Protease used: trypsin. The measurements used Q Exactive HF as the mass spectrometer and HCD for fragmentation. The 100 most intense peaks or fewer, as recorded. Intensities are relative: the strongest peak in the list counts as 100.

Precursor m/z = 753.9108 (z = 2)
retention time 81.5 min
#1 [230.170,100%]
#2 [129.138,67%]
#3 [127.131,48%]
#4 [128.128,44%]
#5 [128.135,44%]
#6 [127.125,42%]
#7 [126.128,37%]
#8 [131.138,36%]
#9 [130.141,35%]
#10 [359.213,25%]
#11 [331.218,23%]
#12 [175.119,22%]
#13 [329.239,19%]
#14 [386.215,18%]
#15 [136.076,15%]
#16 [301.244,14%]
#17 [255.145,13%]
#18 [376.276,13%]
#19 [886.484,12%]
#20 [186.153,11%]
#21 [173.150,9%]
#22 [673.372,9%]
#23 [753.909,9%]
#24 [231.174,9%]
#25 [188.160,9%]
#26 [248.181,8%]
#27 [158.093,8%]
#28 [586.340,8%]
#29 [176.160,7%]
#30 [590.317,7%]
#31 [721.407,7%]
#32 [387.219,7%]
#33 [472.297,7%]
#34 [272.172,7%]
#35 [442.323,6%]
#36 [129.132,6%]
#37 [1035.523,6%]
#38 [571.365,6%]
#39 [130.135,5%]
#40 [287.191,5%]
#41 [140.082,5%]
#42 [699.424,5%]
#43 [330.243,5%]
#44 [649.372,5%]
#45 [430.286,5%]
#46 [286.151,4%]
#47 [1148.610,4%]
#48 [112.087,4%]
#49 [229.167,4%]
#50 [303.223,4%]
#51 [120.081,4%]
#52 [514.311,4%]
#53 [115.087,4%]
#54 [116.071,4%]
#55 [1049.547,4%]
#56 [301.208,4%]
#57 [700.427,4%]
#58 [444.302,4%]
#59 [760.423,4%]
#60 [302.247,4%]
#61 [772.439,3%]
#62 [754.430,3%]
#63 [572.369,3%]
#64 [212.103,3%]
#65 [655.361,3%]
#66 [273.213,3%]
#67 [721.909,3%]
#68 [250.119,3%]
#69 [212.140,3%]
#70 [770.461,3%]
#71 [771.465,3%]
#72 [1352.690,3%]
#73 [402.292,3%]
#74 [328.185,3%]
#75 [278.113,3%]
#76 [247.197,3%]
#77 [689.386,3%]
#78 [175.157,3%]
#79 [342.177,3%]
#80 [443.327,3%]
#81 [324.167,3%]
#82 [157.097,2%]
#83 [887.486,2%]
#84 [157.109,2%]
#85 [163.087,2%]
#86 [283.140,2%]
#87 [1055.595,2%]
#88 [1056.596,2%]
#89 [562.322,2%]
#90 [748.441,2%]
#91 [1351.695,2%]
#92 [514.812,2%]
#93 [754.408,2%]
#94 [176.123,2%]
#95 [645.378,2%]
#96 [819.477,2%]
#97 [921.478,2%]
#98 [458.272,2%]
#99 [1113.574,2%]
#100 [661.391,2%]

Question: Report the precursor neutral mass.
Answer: 1505.807 Da, the result of (m/z minus 1.00728) times 2.

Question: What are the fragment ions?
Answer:
m/z 175.119: y1 +R
m/z 272.172: y2 +P
m/z 458.272: y4 +VS
m/z 921.478: y8
m/z 1035.523: y9 +N
m/z 359.213: b1 +(+229.16)-E
m/z 472.297: b2 +I
m/z 586.340: b3 +N
m/z 673.372: b4 +S
m/z 772.439: b5 +V
m/z 886.484: b6 +N
m/z 1049.547: b7 +Y
m/z 1148.610: b8 +V
m/z 157.109: y1-H2O
m/z 158.093: y1-NH3
m/z 255.145: y2-NH3
m/z 342.177: y3-NH3
m/z 655.361: b4-H2O
m/z 331.218: a1
m/z 444.302: a2
m/z 645.378: a4
m/z 753.909: p^2
m/z 112.087: imm(R-NH3)
m/z 136.076: imm(Y)
m/z 230.170: cleaved tag
m/z 126.128: tag reporter
m/z 127.125: tag reporter
m/z 127.131: tag reporter
m/z 128.128: tag reporter
m/z 128.135: tag reporter
m/z 129.132: tag reporter
m/z 129.138: tag reporter
m/z 130.135: tag reporter
m/z 130.141: tag reporter
m/z 131.138: tag reporter
m/z 176.123: y1+i
m/z 231.174: cleaved tag+i
m/z 754.408: p^2+i
m/z 887.486: b6+i

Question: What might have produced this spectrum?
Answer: (+229.16)-EINSVNYVSPR
ID confidence: 99%

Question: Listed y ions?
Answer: y1, y2, y4, y8 and y9.

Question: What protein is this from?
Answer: Photosystem II CP43 reaction center protein (psbC, Q4G396), residues 411 to 421.